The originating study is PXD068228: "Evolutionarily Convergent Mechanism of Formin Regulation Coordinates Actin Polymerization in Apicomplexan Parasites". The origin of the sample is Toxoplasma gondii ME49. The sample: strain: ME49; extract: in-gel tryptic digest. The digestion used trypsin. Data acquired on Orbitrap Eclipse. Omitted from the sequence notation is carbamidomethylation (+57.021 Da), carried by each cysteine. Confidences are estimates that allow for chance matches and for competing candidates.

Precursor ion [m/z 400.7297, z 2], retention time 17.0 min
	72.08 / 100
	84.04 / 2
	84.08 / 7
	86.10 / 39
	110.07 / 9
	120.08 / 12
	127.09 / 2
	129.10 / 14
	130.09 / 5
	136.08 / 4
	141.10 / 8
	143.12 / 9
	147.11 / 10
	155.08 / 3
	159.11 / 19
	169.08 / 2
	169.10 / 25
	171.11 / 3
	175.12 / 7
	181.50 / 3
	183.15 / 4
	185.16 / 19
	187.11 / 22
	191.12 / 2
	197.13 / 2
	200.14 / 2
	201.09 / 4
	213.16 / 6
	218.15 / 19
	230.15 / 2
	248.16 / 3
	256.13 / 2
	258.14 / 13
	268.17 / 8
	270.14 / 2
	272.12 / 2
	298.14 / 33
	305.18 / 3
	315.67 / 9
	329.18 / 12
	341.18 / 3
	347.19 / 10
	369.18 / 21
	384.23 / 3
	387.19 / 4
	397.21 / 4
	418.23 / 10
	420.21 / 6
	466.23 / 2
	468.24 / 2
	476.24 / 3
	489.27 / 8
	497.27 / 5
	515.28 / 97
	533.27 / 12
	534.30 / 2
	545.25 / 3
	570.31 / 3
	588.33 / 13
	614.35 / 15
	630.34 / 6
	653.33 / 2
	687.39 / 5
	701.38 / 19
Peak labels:
- y1, 147.11
- y2, 218.15
- y3, 347.19
- y4, 418.23
- y5, 515.28
- y5++, 258.14
- y6, 614.35
- y7, 701.38
- b2, 187.11
- y1-H2O, 129.10
- y1-NH3, 130.09
- y2-H2O, 200.14
- y3-H2O, 329.18
- y5-H2O, 497.27
- b2-H2O, 169.10
- b3-H2O, 268.17
- a2, 159.11
- int(VP), 197.13
- int(AE), 201.09
- int(AEA), 272.12
- int(PAE), 298.14
- int(PAEA), 369.18
- int(VPAE), 397.21
- immonium V, 72.08
- immonium E-H2O, 84.04
- immonium K-NH3, 84.08
Candidate: VSVPAEAK
Confidence in the match: confident
Mods: none
Formula: C35H61N9O12
Calculated monoisotopic mass: 799.4440 Da
Error: +1.1 ppm
Backbone bonds with an ion: 7 of 7
Source protein: Uncharacterized protein (TGME49_225690, S8G5U5)
Position in protein: 823-830
Species: Toxoplasma gondii
Measured neutral mass: 799.445 Da